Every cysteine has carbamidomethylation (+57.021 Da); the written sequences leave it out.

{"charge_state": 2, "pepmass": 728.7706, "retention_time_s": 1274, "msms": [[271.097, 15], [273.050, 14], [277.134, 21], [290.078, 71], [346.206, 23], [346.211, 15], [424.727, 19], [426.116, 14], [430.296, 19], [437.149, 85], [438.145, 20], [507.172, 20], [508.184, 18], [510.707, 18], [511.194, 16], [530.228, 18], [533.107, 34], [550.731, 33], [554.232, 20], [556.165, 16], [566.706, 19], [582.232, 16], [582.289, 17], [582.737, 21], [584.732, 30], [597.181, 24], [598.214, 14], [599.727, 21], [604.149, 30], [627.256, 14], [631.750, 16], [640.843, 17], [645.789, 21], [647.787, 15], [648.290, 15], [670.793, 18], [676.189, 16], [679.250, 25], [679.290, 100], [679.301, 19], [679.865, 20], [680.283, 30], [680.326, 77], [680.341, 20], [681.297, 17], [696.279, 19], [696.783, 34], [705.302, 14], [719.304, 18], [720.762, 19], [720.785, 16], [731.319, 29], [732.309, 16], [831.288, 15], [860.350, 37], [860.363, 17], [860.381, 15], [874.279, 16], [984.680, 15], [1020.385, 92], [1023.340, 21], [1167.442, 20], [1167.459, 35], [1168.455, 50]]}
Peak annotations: [(290.078, "b2"), (346.211, "y3"), (437.149, "b3"), (533.107, "internal CEY[+79.9663]"), (597.181, "b4"), (604.149, "internal CEY[+79.9663]A"), (731.319, "y6"), (860.350, "y7"), (1020.385, "y8"), (1167.459, "y9"), (1168.455, "y9 M+1")]
First choice: CEFCEY[+79.9663]AAAQK
Confidence: 99%
Runners-up: none close
PTMs: phosphorylation on Y6; Taxon: Homo sapiens; Residues the ladder does not order: C1-E2, Y6-A8, A9-K11

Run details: The sample under study is from Homo sapiens. Protease for the digest: trypsin.